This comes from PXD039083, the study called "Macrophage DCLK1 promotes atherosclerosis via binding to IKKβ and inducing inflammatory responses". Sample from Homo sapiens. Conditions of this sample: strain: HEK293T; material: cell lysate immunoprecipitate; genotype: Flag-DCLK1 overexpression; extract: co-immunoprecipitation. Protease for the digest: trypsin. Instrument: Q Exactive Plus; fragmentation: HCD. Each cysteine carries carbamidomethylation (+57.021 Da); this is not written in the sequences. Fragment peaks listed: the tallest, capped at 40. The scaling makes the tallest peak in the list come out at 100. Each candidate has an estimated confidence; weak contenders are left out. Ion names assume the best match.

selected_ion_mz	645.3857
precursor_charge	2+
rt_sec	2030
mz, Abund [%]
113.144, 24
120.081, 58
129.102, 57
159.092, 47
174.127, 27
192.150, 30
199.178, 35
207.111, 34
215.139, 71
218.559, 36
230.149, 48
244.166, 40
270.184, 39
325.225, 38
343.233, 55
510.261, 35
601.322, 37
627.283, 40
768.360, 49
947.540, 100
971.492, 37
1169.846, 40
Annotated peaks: y8 (947.540); b2 (230.149); b3 (343.233); y1-H2O (129.102); b3-H2O (325.225); immonium F (120.081)
Sequence: TKLPFIVVMNK, probability 60%